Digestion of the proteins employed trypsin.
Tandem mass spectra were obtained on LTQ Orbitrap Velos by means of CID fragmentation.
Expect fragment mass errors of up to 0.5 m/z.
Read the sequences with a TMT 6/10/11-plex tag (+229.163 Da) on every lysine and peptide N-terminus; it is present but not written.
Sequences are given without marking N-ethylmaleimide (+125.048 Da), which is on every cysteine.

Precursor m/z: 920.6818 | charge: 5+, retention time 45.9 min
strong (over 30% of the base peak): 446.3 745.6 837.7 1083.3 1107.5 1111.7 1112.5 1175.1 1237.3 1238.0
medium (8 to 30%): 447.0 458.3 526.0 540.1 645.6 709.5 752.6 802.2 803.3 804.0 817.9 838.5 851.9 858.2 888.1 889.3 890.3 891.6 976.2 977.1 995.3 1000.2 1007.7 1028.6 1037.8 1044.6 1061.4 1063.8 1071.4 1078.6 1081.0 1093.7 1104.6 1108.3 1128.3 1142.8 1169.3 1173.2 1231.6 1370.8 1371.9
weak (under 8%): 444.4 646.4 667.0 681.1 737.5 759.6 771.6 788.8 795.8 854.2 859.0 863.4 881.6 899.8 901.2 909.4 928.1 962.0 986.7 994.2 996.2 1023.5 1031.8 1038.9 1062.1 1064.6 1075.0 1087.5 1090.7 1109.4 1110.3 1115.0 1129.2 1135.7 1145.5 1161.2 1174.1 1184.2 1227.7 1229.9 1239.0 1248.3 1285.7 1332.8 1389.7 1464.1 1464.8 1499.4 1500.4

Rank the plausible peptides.
EAQKYPNAELAWCQEEHKNQGYYDYVKPR (confidence 0.99)

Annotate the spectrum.
891.6 = y5 | 446.3 = y5²⁺ | 1389.7 = y9 | 995.3 = y12²⁺ | 1063.8 = y13²⁺ | 1128.3 = y14²⁺ | 752.6 = y14³⁺ | 1370.8 = y17²⁺ | 976.2 = y18³⁺ | 1499.4 = y19²⁺ | 1000.2 = y19³⁺ | 1037.8 = y20³⁺ | 1175.1 = y24³⁺ | 458.3 = b4²⁺ | 1078.6 = b5 | 645.6 = b7²⁺ | 745.6 = b9²⁺ | 802.2 = b10²⁺ | 837.7 = b11²⁺ | 1044.6 = b13²⁺ | 1173.2 = b15²⁺ | 1238.0 = b16²⁺

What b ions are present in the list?
b4, b5, b7, b9, b10, b11, b13, b15 and b16.

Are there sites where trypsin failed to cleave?
The sequence shows 2: after K4 and K18.